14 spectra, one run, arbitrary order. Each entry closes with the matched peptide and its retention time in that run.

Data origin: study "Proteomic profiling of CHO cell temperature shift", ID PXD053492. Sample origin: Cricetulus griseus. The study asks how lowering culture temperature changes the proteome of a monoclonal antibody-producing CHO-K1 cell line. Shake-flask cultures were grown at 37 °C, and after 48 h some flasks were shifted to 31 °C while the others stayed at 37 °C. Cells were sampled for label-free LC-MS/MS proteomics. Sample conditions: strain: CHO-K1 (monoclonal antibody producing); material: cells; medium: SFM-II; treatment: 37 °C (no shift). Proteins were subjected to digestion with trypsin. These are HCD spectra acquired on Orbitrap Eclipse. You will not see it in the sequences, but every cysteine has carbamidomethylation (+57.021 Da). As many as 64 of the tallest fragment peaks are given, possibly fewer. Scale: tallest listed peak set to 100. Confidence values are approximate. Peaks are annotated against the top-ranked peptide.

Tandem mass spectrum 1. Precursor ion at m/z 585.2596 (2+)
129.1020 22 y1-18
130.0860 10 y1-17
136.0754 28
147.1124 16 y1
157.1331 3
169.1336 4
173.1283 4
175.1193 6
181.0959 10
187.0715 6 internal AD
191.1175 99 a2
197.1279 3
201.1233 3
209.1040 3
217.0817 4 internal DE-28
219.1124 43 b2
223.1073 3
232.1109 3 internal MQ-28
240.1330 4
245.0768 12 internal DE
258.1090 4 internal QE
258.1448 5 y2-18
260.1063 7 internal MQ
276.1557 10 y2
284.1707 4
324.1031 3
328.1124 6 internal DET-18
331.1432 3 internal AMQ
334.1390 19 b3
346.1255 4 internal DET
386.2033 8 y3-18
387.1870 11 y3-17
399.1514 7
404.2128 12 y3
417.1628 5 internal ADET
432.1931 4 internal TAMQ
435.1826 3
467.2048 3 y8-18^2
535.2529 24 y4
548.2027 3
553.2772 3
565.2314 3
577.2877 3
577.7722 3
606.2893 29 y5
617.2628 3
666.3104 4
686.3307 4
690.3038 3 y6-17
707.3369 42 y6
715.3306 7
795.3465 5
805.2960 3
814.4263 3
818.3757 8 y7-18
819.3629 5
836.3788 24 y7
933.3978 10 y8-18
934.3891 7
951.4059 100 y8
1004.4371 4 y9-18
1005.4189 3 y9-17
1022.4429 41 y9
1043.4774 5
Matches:
  FADETAMQEK, probability 99%
Retention time: 40.3 min

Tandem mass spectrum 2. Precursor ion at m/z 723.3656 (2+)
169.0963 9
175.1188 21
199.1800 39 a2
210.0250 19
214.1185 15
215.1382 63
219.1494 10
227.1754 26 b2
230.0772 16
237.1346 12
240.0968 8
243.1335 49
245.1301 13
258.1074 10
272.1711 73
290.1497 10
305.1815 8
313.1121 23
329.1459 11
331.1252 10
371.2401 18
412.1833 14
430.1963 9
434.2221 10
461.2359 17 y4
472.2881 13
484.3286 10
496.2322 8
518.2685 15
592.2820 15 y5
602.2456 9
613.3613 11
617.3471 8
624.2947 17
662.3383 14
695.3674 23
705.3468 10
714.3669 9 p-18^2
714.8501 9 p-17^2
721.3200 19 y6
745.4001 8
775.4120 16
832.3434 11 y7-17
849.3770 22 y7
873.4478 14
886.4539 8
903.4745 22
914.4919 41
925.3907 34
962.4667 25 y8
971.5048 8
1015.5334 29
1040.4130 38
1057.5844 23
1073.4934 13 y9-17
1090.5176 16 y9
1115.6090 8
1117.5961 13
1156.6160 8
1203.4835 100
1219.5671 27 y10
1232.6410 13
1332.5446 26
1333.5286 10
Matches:
  LLEQLQEMGQEK, probability 99%
Looks chimeric with: VNDTIQIDLETGK (2+, m/z 723.38): 214.12 is b2; 305.18 is y3; 329.15 is b3; 430.20 is b4; 434.22 is y4; 662.34 is y6; 903.47 is y8; 1232.64 is y11
Retention time: 77.0 min

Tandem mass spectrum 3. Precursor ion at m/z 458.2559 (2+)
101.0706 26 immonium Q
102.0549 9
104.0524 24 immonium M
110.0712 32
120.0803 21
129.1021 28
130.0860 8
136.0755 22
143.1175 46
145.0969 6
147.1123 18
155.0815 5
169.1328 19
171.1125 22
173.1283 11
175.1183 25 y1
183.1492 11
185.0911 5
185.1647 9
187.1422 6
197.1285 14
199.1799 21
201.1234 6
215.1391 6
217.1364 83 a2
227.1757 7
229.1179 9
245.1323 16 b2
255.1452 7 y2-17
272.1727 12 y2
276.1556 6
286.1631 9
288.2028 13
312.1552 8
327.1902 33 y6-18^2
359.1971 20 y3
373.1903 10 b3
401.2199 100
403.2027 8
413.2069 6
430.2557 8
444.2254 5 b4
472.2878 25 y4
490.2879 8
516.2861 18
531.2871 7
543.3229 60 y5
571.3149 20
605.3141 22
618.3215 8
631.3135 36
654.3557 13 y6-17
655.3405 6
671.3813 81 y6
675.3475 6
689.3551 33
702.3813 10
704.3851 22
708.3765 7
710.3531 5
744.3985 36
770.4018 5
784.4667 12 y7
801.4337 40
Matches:
  MLQAISPR, probability 99%
Retention time: 48.6 min

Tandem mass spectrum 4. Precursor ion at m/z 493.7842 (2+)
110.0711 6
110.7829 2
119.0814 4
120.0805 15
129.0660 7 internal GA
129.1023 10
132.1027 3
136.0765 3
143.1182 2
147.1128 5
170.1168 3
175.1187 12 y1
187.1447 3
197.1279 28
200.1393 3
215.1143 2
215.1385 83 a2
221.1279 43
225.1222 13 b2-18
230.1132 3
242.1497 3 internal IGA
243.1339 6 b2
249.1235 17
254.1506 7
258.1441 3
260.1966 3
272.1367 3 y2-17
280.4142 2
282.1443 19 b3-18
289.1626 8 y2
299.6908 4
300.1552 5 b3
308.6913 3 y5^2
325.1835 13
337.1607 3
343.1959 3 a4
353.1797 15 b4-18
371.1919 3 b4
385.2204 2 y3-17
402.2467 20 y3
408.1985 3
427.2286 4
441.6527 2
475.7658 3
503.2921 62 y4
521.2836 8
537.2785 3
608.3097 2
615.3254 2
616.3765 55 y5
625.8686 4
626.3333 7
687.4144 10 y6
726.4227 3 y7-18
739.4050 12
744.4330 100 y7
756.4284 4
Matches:
  EIGALTLNR, probability 99%
Retention time: 62.7 min

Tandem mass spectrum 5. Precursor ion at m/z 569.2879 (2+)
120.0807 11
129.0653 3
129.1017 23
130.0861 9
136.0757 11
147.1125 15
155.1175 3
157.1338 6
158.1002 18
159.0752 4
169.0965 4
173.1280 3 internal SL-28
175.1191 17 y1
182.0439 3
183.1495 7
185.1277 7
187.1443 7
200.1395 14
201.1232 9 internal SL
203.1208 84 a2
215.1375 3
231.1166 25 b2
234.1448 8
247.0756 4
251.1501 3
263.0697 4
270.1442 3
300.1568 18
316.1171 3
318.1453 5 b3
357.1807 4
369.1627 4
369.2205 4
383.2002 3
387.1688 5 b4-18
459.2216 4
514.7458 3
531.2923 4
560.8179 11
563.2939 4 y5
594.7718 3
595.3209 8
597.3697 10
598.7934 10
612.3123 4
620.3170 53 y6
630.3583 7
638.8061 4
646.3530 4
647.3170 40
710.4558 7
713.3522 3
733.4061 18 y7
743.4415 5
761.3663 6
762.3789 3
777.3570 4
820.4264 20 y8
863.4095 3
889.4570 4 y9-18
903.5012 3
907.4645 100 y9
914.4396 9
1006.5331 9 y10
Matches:
  MVSSLGSGMIR, probability 99%
Retention time: 63.8 min

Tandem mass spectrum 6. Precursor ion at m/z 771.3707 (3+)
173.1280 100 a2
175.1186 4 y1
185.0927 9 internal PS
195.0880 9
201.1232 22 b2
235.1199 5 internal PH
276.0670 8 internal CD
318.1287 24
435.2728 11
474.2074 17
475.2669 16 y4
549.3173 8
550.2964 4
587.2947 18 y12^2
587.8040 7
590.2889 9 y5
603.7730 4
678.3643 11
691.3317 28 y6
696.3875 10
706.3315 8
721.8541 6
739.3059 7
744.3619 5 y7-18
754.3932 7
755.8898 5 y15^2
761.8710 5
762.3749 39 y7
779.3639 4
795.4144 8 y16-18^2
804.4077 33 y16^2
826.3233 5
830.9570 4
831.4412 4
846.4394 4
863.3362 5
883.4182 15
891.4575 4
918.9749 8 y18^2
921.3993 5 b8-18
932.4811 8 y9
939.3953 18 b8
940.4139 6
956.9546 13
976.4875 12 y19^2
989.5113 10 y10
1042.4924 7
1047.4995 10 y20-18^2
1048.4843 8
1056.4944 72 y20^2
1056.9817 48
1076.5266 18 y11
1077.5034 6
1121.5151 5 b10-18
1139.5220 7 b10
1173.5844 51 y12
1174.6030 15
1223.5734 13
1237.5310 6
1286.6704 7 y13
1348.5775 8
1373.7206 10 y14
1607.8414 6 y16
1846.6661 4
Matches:
  TVCDTQPHSLPSGGLATDAQTR, probability 99%
Retention time: 54.8 min

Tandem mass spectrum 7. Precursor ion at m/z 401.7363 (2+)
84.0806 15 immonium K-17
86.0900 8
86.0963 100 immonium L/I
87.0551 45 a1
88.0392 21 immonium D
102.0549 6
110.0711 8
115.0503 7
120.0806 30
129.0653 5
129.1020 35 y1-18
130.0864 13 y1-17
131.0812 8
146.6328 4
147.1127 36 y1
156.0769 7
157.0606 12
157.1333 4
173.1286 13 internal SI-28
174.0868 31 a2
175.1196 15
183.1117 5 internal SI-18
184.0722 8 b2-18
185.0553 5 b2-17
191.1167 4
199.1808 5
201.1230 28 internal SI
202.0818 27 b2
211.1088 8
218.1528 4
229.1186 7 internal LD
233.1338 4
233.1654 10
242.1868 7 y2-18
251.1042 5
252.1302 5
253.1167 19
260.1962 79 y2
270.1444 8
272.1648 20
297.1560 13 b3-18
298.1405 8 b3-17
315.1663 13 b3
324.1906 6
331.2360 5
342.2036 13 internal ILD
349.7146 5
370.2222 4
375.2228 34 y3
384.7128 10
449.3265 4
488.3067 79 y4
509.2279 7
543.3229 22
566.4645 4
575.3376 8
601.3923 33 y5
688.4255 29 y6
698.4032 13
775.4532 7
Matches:
  NSILDLK, probability 99%
Retention time: 62.9 min

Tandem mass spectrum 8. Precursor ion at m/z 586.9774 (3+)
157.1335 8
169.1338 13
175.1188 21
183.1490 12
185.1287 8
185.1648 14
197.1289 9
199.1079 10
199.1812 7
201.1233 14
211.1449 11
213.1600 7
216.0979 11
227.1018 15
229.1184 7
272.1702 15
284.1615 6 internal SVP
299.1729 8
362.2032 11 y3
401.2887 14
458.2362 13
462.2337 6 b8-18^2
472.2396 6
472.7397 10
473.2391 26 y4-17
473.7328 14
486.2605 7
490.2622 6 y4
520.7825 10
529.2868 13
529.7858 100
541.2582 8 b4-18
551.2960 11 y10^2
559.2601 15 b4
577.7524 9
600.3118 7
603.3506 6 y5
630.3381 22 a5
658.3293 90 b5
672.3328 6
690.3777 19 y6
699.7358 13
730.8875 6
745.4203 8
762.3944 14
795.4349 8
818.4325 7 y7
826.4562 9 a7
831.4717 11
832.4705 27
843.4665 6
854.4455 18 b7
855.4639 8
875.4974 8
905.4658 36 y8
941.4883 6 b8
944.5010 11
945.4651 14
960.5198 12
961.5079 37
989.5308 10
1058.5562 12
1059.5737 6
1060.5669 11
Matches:
  RWESVPVSQSLQTNK, probability 99%
Retention time: 55.4 min

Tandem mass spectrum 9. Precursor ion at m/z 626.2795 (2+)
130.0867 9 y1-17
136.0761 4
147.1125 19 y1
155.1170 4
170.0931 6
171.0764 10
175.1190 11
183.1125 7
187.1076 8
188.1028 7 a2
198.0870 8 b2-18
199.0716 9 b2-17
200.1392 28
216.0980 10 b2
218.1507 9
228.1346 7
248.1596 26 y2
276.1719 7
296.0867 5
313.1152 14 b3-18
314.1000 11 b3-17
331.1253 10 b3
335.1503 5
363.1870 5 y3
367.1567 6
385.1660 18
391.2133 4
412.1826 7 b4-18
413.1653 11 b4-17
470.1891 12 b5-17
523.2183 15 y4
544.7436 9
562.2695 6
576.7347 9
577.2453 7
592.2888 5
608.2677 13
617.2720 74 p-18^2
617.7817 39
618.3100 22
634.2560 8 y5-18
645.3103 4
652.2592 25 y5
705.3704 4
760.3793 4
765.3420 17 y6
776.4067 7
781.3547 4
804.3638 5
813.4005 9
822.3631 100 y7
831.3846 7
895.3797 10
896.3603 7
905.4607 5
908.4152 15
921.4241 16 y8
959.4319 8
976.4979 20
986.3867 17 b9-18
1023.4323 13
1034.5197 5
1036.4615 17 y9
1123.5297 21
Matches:
  QSDVGLECDTK, probability 99%
Retention time: 35.4 min

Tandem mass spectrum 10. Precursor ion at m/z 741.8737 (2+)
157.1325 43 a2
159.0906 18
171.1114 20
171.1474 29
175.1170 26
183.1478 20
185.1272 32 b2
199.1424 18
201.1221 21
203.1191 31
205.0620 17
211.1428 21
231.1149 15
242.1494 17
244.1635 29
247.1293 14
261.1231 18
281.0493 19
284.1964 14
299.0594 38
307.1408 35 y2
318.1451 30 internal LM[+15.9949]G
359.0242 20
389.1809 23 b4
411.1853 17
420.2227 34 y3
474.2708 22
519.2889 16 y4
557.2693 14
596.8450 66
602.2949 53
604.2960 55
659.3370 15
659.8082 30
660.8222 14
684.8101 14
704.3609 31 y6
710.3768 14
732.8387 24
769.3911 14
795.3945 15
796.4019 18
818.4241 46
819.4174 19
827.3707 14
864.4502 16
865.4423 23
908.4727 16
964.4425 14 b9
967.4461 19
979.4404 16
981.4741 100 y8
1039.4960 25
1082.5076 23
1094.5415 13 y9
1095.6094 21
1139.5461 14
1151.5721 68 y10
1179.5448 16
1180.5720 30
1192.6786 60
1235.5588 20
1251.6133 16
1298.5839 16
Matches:
  ALM[+15.9949]GLYNGQVLCK, probability 99%
Retention time: 85.0 min

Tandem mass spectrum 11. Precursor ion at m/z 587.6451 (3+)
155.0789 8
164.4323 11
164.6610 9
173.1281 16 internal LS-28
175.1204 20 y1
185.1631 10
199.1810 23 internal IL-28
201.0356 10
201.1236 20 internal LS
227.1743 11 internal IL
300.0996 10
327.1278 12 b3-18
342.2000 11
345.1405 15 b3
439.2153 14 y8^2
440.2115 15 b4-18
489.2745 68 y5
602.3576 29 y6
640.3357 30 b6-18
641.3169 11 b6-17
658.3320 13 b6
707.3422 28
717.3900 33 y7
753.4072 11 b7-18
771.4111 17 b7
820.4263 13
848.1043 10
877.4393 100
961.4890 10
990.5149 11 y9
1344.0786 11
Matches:
  ESQILSLLCDIGSGIR, probability 99%
Retention time: 132.5 min

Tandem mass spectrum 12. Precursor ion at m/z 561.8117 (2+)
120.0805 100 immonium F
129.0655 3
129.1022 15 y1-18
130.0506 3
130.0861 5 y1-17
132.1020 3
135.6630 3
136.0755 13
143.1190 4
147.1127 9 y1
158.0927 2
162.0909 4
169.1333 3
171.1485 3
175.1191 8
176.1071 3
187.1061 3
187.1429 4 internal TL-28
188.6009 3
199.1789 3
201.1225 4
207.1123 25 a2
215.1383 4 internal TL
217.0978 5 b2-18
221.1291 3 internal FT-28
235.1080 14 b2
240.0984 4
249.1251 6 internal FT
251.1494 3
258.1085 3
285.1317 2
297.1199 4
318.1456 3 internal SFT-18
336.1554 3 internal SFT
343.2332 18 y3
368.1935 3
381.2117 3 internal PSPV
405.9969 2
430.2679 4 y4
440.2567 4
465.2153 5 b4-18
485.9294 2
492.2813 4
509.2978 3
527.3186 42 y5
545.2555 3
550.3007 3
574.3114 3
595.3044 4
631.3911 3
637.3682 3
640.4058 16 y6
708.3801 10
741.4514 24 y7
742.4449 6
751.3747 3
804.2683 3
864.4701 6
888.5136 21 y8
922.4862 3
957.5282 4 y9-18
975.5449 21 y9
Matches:
  FSFTLPSPVK, probability 99%
Retention time: 95.4 min

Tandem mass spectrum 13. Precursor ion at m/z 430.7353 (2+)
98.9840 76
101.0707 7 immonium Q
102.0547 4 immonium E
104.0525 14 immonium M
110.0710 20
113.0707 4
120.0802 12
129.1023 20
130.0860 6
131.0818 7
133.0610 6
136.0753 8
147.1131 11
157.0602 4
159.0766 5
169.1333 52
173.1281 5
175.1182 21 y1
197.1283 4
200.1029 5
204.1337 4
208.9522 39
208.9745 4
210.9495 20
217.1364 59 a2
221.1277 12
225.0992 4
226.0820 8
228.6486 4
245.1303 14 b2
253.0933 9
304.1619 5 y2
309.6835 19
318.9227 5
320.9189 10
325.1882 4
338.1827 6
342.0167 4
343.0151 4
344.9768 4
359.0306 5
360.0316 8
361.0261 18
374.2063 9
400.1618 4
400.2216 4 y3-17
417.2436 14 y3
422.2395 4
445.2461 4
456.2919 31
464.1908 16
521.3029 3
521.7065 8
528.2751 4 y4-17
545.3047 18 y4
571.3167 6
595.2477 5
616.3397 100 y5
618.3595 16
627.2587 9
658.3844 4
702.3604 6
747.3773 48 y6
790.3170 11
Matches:
  IMAQIER, probability 99%
Retention time: 40.3 min

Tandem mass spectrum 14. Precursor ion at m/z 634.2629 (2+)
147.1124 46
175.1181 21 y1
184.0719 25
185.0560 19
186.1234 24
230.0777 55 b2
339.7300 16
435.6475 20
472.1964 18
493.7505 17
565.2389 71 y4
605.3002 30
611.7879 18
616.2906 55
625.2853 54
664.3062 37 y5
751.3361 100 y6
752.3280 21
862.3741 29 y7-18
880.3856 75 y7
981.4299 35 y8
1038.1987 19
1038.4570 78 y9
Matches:
  NDGTESVCTER, probability 99%
Retention time: 24.7 min